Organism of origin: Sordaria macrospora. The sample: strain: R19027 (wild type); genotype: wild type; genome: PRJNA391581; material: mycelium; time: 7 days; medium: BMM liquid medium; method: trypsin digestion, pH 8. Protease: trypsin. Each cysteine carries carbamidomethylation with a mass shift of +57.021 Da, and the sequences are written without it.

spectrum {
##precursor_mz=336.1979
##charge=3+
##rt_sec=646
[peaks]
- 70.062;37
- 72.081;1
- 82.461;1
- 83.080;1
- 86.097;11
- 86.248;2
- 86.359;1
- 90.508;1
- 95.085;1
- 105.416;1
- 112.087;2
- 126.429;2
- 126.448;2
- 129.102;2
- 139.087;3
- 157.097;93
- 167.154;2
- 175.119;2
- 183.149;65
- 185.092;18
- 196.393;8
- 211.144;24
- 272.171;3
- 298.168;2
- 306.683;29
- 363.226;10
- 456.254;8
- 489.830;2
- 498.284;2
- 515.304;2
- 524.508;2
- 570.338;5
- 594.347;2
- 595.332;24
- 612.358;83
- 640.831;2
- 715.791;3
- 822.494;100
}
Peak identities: 175.119 [y1+], 272.171 [y2+], 515.304 [y4+], 612.358 [y5+], 306.683 [y5++], 363.226 [y6++], 822.494 [y7+], 185.092 [b2+], 498.284 [y4-NH3+], 594.347 [y5-H2O+], 595.332 [y5-NH3+], 298.168 [y5-NH3++], 157.097 [a2+], 183.149 [int PL-CO], 211.144 [int PL], 86.097 [Imm-L/I], 112.087 [Imm-R-NH3]
Proposed sequence: SPPLPSRPR (0.99)
Mods: none
Calculated mass: 1005.5720 Da
Matched intensity: 84%
Bonds covered: 6 of 8
Taxon: Sordaria macrospora
Precursor neutral mass: 1005.572 Da
Order not shown by the fragments: S1-P2, S6-R7